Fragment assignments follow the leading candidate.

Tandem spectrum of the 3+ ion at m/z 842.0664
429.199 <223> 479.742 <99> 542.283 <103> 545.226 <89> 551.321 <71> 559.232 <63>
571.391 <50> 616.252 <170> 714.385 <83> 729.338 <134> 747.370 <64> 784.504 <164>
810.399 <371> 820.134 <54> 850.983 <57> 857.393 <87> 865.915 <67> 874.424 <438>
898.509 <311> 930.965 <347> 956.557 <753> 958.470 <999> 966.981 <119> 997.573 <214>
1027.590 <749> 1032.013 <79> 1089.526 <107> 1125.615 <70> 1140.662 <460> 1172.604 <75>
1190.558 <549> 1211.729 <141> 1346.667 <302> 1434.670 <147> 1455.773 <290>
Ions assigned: 958.470 y8; 1190.558 y10; 1346.667 y12; 616.252 b6; 729.338 b7; 1089.526 y9; 479.742 y8^2; 545.226 b5; 857.393 b8; 747.370 y6
Top hit: SAAEE[Carbamidomethyl]ALQSFSGVTMPNAEQPFR, outside chance; alternatively SAAE[Carbamidomethyl]EALQSFSGVTMPNAEQPFR, outside chance
Neutral mass: 2523.177 Da

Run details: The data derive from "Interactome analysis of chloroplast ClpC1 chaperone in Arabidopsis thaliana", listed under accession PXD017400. Origin (species): Arabidopsis thaliana. Conditions of this sample: material: rosette leaf, StrepTactin affinity eluate. The protein sample was treated with trypsin for digestion. Instrument of acquisition: Q Exactive.